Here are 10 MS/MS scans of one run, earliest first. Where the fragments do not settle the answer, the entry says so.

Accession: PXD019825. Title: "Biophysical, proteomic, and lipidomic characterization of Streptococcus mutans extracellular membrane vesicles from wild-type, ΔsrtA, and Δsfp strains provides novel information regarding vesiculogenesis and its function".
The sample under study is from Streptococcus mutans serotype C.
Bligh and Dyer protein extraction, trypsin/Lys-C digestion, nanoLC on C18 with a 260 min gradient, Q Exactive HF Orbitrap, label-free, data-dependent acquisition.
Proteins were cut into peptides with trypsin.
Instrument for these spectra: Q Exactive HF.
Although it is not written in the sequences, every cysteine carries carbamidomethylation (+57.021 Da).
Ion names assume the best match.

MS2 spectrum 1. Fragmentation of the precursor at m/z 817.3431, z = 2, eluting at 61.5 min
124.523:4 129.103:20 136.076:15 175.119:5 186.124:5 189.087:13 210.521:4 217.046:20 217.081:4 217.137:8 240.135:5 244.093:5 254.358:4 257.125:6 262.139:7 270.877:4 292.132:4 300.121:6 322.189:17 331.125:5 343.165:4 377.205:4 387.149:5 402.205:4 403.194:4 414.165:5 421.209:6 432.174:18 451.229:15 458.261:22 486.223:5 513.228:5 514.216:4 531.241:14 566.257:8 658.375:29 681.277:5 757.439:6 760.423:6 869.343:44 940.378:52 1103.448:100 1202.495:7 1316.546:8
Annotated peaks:
y1 +R 175.119
y2 +F 322.189
y3 +E 451.229
y4 +D 566.257
y5 +D 681.277
y7 +GM 869.343
y8 +A 940.378
y9 +Y 1103.448
y10 +V 1202.495
y11 +N 1316.546
b2 +TS 189.087
b4 +EN 432.174
b5 +V 531.241
b3-H2O 300.121
b4-H2O 414.165
b5-H2O 513.228
b5-NH3 514.216
internal SE 217.081
internal EN 244.093
internal YAG 292.132
internal SEN 331.125
imm(Y) 136.076
Likeliest peptide: TSENVYAGMDDEFR (high)
Mods: none; Matched intensity: 67%; Residues the ladder does not order: T1-S2, G8-M9
Looks chimeric with: EKYLNEVVPALTEK [z=2] - y3 377.205, b3 421.209, y6 658.375, y7 757.439

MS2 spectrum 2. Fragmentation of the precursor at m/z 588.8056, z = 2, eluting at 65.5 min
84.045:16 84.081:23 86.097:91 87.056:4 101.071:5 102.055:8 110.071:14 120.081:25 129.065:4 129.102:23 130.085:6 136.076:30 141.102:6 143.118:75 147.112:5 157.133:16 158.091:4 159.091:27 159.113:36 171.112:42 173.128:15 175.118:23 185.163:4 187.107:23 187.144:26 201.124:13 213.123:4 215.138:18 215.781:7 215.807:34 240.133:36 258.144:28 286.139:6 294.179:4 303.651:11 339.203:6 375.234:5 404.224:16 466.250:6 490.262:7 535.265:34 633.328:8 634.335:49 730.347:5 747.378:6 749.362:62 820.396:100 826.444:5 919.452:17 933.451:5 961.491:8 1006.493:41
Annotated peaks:
y1 +R 175.118
y4 +TAG 404.224
y5 +M 535.265
y6 +V 634.335
y7 +D 749.362
y8 +A 820.396
y10 +SV 1006.493
b2 +GI 171.112
b3 +S 258.144
y1-NH3 158.091
b3-H2O 240.133
b4-H2O 339.203
a2 143.118
internal AG-CO 101.071
internal AG 129.065
internal SV-CO 159.113
internal IS-CO 173.128
internal SV 187.107
internal IS 201.124
internal VAD 286.139
imm(L/I) 86.097
Likeliest peptide: GISVADVMTAGR (high)
Mods: none; Matched intensity: 65%; Residues the ladder does not order: G1-I2, T9-G11

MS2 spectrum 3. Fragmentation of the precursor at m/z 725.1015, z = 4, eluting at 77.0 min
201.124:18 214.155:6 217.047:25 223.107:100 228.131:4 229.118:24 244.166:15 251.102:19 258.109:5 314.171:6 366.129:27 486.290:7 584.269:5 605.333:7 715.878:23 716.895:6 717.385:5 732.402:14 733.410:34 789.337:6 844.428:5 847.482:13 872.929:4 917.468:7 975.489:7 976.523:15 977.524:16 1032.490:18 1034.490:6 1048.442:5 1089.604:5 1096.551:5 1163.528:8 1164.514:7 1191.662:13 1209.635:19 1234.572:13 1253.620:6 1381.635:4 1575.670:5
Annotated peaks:
y2 +PK 244.166
y7 844.428
y9 +GM 1032.490
y10 +M 1163.528
y11 +A 1234.572
y12 +F 1381.635
b2 +SY 251.102
b3 +D 366.129
a2 223.107
internal DL-CO 201.124
internal DL 229.118
Likeliest peptide: SYDLVEPHSNKFVFAMGMTQSHFPK (fairly high)
Mods: none; Matched intensity: 47%; Residues the ladder does not order: S1-Y2, L4-V13, G17-M18, T19-F23, P24-K25

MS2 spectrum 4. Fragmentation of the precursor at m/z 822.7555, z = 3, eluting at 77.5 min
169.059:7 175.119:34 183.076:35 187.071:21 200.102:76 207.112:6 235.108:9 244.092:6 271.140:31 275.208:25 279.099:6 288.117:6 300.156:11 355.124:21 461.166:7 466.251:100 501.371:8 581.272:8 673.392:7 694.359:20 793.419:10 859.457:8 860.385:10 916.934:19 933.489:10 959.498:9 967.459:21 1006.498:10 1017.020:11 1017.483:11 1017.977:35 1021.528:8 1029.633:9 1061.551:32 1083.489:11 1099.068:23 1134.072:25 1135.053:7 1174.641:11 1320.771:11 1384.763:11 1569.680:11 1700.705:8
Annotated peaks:
y2 +KK 275.208
y4 +LI 501.371
y9 1029.633
y11 +YK 1320.771
y16++ 959.498
y17++ +D 1017.020
y19++ +AY 1134.072
b2 +AQ 200.102
b3 +A 271.140
b2-NH3 183.076
internal SEA 288.117
Likeliest peptide: AQAYDFSEAYYKTENAILIKK (fairly high)
Mods: none; Matched intensity: 32%; Residues the ladder does not order: A1-Q2, F6-Y10, Y11-K12, T13-I17

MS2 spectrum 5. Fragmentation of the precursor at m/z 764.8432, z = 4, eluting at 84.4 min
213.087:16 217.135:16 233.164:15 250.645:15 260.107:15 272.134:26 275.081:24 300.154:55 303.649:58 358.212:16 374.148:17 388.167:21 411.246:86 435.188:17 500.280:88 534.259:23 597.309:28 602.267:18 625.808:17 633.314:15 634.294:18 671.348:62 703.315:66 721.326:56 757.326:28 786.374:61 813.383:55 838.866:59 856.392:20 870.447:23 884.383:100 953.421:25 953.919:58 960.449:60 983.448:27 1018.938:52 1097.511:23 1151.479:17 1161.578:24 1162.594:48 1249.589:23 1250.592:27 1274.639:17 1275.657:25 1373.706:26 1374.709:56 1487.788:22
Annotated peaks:
y3 +HVR 411.246
y5 +AD 597.309
y7 +TD 813.383
y8 +F 960.449
y9 +H 1097.511
y14++ 838.866
y15+++ +Q 602.267
y16++ +T 953.421
y17++ +M 1018.938
b3 +AEV 300.154
b5 +AY 534.259
internal VCN 374.148
internal CNI 388.167
internal FTDA 435.188
Likeliest peptide: AEVAYVCNIMTQYGETEHFTDADHVR (high)
Mods: only the fixed ones; Matched intensity: 32%; Residues the ladder does not order: A1-V3, A4-Y5, V6-I9, Y13-E17, T20-D21, A22-D23, H24-R26

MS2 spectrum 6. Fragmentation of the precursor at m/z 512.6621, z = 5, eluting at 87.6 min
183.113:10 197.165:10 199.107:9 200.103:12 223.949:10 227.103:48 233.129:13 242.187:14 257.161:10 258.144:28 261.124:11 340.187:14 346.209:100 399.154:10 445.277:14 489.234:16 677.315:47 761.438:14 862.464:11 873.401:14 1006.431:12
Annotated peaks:
y3 +AQK 346.209
y4 +V 445.277
b2 +KL 242.187
y2-H2O 257.161
y2-NH3 258.144
internal PYLD 489.234
Likeliest peptide: KLPYLDIHSFQHDIYDEVAQK (low)

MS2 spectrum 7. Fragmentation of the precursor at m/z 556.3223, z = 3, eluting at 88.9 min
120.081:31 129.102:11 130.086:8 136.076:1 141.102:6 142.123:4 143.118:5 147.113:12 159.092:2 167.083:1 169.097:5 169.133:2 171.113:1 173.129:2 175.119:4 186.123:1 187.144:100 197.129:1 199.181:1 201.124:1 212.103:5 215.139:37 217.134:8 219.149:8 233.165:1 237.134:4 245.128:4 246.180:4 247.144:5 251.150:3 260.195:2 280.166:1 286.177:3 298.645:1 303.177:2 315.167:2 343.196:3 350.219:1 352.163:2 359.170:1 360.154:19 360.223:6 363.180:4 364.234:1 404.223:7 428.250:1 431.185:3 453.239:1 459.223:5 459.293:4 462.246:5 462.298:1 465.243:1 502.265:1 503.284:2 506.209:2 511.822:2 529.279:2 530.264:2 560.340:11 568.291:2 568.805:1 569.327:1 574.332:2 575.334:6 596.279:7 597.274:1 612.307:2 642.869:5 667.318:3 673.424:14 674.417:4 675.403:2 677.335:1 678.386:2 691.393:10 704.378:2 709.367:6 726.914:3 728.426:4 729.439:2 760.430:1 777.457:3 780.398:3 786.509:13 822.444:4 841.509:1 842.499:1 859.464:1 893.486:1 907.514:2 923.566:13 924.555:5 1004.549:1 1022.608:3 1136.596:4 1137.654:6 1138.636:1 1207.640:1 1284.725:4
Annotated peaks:
y1 +K 147.113
y2 +V 246.180
y3 +N 360.223
y4 +V 459.293
y5 +T 560.340
y6 +I 673.424
y7 +L 786.509
y8 +H 923.566
y9++ +V 511.822
y10 +D 1137.654
y11 +F 1284.725
y11++ 642.869
y12++ +P 691.393
y13++ +A 726.914
b2 +TL 215.139
b3 +A 286.177
y1-H2O 129.102
y1-NH3 130.086
y3-NH3 343.196
b2-H2O 197.129
a2 187.144
internal AP-CO 141.102
internal AP 169.097
internal TV-CO 173.129
internal TV 201.124
internal PF-CO 217.134
internal VH 237.134
internal PF 245.128
internal HL 251.150
internal TVN 315.167
internal VHL 350.219
internal DVH 352.163
internal PFD 360.154
internal HLI 364.234
internal ITVN 428.250
internal PFDV 459.223
internal DVHL 465.243
internal PFDVH 596.279
internal PFDVHL 709.367
imm(F) 120.081
Likeliest peptide: TLAPFDVHLITVNVK (high)
Mods: none; Matched intensity: 72%; Residues the ladder does not order: T1-L2

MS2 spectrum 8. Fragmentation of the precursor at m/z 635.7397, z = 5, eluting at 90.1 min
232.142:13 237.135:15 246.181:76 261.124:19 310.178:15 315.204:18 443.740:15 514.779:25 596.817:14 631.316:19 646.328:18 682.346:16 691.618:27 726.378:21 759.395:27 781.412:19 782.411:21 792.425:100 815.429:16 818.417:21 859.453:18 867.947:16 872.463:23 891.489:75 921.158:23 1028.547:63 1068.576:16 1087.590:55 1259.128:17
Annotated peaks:
y2 +VK 246.181
y7 792.425
y8 +V 891.489
y9 +H 1028.547
y9++ 514.779
y22+++ 815.429
y25+++ +GPY 921.158
internal VH 237.135
internal PY 261.124
Likeliest peptide: NVTVGPYAHLRPNSVLEEAVHVGNFVEVK (low)
Looks chimeric with: QVVDAVNIPVIGAGGVADGR [z=3] - y2 232.142, y7 631.316, b7 726.378, y10 872.463, y12 1068.576

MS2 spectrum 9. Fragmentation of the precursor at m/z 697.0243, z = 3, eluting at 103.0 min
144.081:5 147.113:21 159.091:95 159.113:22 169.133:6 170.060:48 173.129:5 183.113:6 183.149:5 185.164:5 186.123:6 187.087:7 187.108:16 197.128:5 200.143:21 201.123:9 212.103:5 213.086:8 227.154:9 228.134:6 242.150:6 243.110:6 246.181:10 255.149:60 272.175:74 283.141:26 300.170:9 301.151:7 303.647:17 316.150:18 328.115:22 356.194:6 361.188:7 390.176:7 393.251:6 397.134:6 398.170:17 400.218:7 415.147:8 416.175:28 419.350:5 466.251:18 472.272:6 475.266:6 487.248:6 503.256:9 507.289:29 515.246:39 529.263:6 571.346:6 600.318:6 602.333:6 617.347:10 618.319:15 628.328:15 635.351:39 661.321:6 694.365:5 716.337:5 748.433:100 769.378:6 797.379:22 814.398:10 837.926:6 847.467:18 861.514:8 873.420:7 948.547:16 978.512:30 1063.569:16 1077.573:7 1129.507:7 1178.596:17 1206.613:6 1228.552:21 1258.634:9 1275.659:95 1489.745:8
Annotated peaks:
y1 +K 147.113
y2 +V 246.181
y3 +F 393.251
y3++ 197.128
y4 +N 507.289
y5 +Q 635.351
y6 +L 748.433
y7 +I 861.514
y8 +S 948.547
y9 +D 1063.569
y10 +D 1178.596
y11 +P 1275.659
y13 +DV 1489.745
y15++ +GK 837.926
b2 +WL 300.170
b5 +DGK 600.318
b7 +DV 814.398
b11 1228.552
y5-NH3 618.319
y11-NH3 1258.634
b7-NH3 797.379
a2 272.175
internal SI-CO 173.129
internal SI-H2O 183.113
internal GK 186.123
internal SI 201.123
internal PD 213.086
internal LQ 242.150
internal QN 243.110
internal DGK 301.151
internal DSI 316.150
internal PDD 328.115
internal LQN 356.194
internal NFV 361.188
internal QNF 390.176
internal GKDV 400.218
internal PDDS 415.147
internal DGKD 416.175
imm(W) 159.091
Likeliest peptide: WLDGKDVPDDSILQNFVK (high)
Mods: none; Matched intensity: 61%; Residues the ladder does not order: W1-L2, G4-K5, D6-V7

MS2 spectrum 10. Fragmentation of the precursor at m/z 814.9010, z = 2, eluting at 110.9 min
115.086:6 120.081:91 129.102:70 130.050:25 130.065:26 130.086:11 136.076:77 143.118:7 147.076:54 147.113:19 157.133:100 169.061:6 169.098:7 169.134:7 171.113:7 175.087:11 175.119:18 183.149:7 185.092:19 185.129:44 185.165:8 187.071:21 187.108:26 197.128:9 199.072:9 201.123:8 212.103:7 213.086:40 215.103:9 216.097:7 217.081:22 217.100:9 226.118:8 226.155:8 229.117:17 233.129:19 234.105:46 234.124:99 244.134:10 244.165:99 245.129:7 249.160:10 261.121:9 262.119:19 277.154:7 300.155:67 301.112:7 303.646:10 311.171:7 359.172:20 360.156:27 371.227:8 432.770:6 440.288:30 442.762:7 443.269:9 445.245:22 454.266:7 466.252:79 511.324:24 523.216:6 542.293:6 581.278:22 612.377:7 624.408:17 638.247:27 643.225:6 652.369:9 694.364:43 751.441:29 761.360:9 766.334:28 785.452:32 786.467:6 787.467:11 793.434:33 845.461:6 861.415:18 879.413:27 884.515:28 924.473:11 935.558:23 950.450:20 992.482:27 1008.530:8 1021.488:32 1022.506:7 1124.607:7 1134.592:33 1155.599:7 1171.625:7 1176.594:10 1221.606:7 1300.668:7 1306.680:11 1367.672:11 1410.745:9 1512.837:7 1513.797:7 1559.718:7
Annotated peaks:
y1 +Q 147.076
y2 +S 234.105
y8 845.461
y9 +Y 1008.530
y10 +F 1155.599
y12 +PD 1367.672
b2 +NF 262.119
b3 +P 359.172
y1-NH3 130.050
y2-H2O 216.097
y2-NH3 217.081
b6-H2O 766.334
a2 234.124
internal FPD 360.156
internal PDFY 523.216
internal PDFYD 638.247
imm(F) 120.081
imm(Y) 136.076
Likeliest peptide: NFPDFYDKLAALSQ (high)
Mods: none; Matched intensity: 28%; Residues the ladder does not order: N1-F2, D7-L12
Looks chimeric with: REPVGLVLAISPFNYPVNLAGSK [z=3] - y1 147.113, b6 652.369, b7 751.441, y8 785.452, b9 935.558, y12 1306.680